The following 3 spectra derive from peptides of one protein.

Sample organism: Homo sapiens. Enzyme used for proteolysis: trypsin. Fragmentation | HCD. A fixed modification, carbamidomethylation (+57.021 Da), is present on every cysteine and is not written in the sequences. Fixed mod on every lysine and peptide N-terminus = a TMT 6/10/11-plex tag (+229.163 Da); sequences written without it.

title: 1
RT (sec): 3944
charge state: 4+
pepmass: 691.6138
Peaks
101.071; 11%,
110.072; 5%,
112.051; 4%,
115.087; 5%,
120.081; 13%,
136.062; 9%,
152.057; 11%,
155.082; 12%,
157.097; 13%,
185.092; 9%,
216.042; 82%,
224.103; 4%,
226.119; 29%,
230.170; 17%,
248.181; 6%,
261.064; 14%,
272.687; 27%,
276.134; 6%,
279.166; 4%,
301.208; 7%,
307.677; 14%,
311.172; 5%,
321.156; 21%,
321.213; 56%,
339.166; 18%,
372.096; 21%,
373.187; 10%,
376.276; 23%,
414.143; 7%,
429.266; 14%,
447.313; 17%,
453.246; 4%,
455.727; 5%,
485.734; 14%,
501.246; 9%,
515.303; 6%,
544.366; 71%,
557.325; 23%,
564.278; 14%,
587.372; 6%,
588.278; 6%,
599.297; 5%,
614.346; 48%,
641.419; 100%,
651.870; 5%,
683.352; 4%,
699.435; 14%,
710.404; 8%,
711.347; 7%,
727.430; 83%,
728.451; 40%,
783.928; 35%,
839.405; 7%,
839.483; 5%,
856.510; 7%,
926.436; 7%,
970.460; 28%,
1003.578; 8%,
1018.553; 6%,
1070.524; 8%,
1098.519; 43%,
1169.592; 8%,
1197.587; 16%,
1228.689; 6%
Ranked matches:
  AQQGLY[Phospho]QVPGPSPQFQSPPAK (99%)
Peaks accounted for:
y_1	376.276
y_2	447.313
y_3	544.366
y_3^2+	272.687
y_4	641.419
y_4^2+	321.213
y_5	728.451
y_6	856.510
y_7	1003.578
y_9	1228.689
y_13^2+	783.928
b_1	301.208
b_2	429.266
b_3	557.325
b_4	614.346
b_5	727.430
b_6	970.460
b_7	1098.519
b_8	1197.587
y_6-NH3	839.483
b_5-NH3	710.404
a_5	699.435
a_7	1070.524
a_8	1169.592
internal PG	155.082
internal PS-CO	157.097
internal PS	185.092
internal PQ	226.119
internal QF	276.134
internal PGPS	339.166
internal Y[Phospho]Q	372.096
internal PQF	373.187
internal GLY[Phospho]	414.143
internal PQFQ	501.246
internal PGPSPQ	564.278
internal PQFQS	588.278
Q immonium	101.071
F immonium	120.081
Y(ph) immonium	216.042
whole tag	230.170

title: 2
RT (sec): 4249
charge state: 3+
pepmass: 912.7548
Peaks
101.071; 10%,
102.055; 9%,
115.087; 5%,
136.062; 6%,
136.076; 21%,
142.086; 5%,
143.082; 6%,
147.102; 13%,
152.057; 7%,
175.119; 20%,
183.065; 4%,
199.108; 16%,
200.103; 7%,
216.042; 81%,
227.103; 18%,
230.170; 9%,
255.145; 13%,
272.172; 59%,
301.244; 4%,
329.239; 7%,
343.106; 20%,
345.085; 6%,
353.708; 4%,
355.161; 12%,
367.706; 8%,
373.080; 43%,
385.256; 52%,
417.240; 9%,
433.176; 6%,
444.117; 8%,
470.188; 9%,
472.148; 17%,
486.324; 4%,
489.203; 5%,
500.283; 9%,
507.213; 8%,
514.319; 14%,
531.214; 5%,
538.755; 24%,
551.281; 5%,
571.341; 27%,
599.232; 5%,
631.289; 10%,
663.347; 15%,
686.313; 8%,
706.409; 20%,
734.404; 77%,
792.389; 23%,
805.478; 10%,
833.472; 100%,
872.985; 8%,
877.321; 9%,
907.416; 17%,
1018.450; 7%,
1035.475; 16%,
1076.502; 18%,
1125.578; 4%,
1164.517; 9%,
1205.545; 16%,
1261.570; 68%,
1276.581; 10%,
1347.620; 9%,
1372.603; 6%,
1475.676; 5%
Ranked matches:
  VGQGYVY[Phospho]EAAQPEQDEYDIPR (99%)
Peaks accounted for:
y_1	175.119
y_2	272.172
y_3	385.256
y_4	500.283
y_5	663.347
y_6	792.389
y_7	907.416
y_8	1035.475
y_9	1164.517
y_10	1261.570
y_10^2+	631.289
b_1	329.239
b_3	514.319
b_4	571.341
b_5	734.404
b_6	833.472
b_7	1076.502
b_8	1205.545
b_9	1276.581
b_10	1347.620
b_11	1475.676
y_2-NH3	255.145
y_8-NH3	1018.450
y_11-NH3	1372.603
y_11-H2O^2+	686.313
a_1	301.244
a_3	486.324
a_5	706.409
a_6	805.478
internal AA-CO	115.087
internal AA	143.082
internal PE-CO	199.108
internal AQ	200.103
internal PE	227.103
internal VY[Phospho]	343.106
internal Y[Phospho]E-CO	345.085
internal QPE	355.161
internal Y[Phospho]E	373.080
internal Y[Phospho]EA	444.117
internal PEQD	470.188
internal VY[Phospho]E	472.148
internal PEQDE	599.232
Q immonium	101.071
E immonium	102.055
Y immonium	136.076
Y(ph) immonium	216.042
whole tag	230.170

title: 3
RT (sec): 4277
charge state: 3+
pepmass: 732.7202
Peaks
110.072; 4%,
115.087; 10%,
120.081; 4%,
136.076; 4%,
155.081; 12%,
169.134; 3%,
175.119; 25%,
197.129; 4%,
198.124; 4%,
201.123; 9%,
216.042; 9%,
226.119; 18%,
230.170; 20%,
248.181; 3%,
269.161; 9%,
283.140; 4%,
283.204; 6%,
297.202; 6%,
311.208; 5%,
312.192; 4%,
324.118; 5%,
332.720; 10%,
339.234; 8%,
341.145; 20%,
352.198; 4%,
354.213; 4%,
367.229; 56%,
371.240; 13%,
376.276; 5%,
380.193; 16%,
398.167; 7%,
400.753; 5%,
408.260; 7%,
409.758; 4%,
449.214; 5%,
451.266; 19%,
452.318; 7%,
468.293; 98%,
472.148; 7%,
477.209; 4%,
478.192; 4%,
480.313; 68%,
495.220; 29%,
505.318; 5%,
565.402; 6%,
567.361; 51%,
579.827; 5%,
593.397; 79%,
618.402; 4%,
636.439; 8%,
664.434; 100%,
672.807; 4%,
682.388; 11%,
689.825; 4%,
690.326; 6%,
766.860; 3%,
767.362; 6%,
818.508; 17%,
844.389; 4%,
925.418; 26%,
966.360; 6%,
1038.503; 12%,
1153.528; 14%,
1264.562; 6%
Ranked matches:
  HLLAPGPQDIY[Phospho]DVPPVR (99%)
Peaks accounted for:
y_1	175.119
y_3	371.240
y_4	468.293
y_5	567.361
y_6	682.388
y_7	925.418
y_8	1038.503
y_9	1153.528
y_11^2+	689.825
y_13^2+	766.860
b_1	367.229
b_2	480.313
b_3	593.397
b_3^2+	297.202
b_4	664.434
b_4^2+	332.720
b_6	818.508
b_6^2+	409.758
b_9^2+	579.827
y_3-NH3	354.213
y_4-NH3	451.266
y_10-NH3	1264.562
b_6-H2O^2+	400.753
a_1	339.234
a_2	452.318
a_3	565.402
a_4	636.439
internal PG	155.081
internal VP-CO	169.134
internal VP	197.129
internal PQ-CO	198.124
internal PQ	226.119
internal GPQ	283.140
internal PQD	341.145
internal PGPQ	380.193
internal GPQD	398.167
internal DIY[Phospho]	472.148
internal PGPQD	495.220
H immonium	110.072
Y immonium	136.076
Y(ph) immonium	216.042
whole tag	230.170
y_11^2+ isotope	690.326

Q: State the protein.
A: Breast cancer anti-estrogen resistance protein 1 (BCAR1, P56945).

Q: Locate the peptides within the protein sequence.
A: AQQGLYQVPGPSPQFQSPPAK (123-143), VGQGYVYEAAQPEQDEYDIPR (218-238), HLLAPGPQDIYDVPPVR (239-255).

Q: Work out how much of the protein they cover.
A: Of 870 residues, they cover 59 (7%).